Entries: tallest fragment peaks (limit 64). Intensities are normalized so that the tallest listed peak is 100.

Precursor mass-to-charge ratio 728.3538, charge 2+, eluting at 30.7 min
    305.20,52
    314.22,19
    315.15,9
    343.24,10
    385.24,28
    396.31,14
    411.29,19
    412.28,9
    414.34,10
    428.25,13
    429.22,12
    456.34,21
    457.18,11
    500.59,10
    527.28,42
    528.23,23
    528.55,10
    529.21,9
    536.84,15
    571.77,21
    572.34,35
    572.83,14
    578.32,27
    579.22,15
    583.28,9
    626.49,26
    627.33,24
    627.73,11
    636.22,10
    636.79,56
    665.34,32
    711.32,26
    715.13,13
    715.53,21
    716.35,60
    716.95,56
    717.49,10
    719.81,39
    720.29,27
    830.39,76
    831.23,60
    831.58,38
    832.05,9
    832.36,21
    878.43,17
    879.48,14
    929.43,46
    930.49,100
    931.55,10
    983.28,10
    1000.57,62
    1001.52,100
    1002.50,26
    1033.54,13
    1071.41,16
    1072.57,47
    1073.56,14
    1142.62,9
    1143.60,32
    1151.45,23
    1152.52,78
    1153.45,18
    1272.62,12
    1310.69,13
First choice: ALEAAAVDHSADSAK, 99%
PTMs: none; Calculated monoisotopic mass: 1454.7001 Da; Share of listed intensity explained: 34%; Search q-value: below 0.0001; Observed mass: 1454.693 Da
Assigned peaks:
  305.20 y3+
  578.32 y6+
  830.39 y8+
  929.43 y9+
  1000.57 y10+
  1071.41 y11+
  1142.62 y12+
  571.77 y12++
  636.79 y13++
  314.22 b3+
  385.24 b4+
  456.34 b5+
  527.28 b6+
  626.49 b7+
  878.43 b9+
  1151.45 b12+
  428.25 a5+
  719.81 p-H2O++

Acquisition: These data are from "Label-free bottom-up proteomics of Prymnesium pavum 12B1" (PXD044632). Taxon: Prymnesium parvum. The protease here was trypsin. Run on Orbitrap Fusion, fragmented with CID. Fragment tolerance: 0.5 m/z.